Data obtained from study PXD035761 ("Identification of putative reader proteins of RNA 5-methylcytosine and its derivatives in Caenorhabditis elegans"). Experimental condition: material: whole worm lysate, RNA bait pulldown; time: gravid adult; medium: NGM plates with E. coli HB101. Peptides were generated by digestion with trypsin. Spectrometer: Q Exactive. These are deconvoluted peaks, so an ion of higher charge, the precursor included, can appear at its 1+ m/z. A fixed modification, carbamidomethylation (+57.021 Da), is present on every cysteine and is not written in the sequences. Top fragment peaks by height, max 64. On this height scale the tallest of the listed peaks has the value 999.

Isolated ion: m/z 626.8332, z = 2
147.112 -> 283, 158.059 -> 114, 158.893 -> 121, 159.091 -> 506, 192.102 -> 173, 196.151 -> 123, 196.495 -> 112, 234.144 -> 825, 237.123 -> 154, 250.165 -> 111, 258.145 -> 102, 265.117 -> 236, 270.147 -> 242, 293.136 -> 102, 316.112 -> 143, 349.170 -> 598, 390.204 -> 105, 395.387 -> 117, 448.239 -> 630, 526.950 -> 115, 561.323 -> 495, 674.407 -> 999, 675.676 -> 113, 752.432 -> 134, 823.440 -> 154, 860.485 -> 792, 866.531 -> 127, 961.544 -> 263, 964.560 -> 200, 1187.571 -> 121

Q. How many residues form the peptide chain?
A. Number of residues: 11.

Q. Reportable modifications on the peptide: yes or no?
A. Nope.

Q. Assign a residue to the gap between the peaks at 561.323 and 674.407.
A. For a gap of 113.084, the match is leucine or isoleucine (L/I), with residue mass 113.084.

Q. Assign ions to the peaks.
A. 147.112 -> y1, 234.144 -> y2, 349.170 -> y3, 448.239 -> y4, 561.323 -> y5, 674.407 -> y6, 860.485 -> y7, 237.123 -> int. YT-CO, 265.117 -> int. YT, 159.091 -> immonium W

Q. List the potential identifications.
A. GAYTWILVDSK
Chance of being right: 99%